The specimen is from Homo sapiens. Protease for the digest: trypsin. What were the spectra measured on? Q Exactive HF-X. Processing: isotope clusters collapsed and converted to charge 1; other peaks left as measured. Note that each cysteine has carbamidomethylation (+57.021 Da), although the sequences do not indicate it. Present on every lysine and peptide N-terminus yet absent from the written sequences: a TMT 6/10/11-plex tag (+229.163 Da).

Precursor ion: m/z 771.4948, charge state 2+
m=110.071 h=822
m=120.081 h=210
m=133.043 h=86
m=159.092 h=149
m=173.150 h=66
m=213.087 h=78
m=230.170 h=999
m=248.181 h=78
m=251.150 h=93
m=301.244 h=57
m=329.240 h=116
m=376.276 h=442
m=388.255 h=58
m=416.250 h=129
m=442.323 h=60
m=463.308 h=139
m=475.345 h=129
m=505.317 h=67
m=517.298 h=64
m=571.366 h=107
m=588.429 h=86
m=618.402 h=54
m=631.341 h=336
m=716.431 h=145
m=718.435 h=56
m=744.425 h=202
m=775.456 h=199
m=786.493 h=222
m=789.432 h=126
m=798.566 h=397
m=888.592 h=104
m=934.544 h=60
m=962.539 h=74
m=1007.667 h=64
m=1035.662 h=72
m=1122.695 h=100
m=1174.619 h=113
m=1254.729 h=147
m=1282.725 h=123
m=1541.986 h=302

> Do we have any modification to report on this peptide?
The answer is no.

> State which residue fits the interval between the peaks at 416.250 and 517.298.
For a gap of 101.048, the match is threonine (T), with residue mass 101.048.

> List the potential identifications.
WTNIPLLVK
Confidence: high, 99%
Other candidates: none in contention

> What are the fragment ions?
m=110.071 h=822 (n/a)
m=120.081 h=210 (n/a)
m=133.043 h=86 (n/a)
m=159.092 h=149 (immonium W)
m=173.150 h=66 (n/a)
m=213.087 h=78 (n/a)
m=230.170 h=999 (whole tag)
m=248.181 h=78 (n/a)
m=251.150 h=93 (n/a)
m=301.244 h=57 (n/a)
m=329.240 h=116 (n/a)
m=376.276 h=442 (y1)
m=388.255 h=58 (a1)
m=416.250 h=129 (b1)
m=442.323 h=60 (n/a)
m=463.308 h=139 (n/a)
m=475.345 h=129 (y2)
m=505.317 h=67 (n/a)
m=517.298 h=64 (b2)
m=571.366 h=107 (n/a)
m=588.429 h=86 (y3)
m=618.402 h=54 (n/a)
m=631.341 h=336 (b3)
m=716.431 h=145 (a4)
m=718.435 h=56 (n/a)
m=744.425 h=202 (b4)
m=775.456 h=199 (n/a)
m=786.493 h=222 (n/a)
m=789.432 h=126 (n/a)
m=798.566 h=397 (y5)
m=888.592 h=104 (n/a)
m=934.544 h=60 (n/a)
m=962.539 h=74 (n/a)
m=1007.667 h=64 (n/a)
m=1035.662 h=72 (n/a)
m=1122.695 h=100 (n/a)
m=1174.619 h=113 (n/a)
m=1254.729 h=147 (n/a)
m=1282.725 h=123 (n/a)
m=1541.986 h=302 (p)

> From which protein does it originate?
Importin-9 (IPO9, Q96P70), residues 908 to 916.

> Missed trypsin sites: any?
No, none.

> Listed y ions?
y1, y2, y3 and y5.

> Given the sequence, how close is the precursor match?
Error +0.2 ppm vs. calculated m/z 771.4946.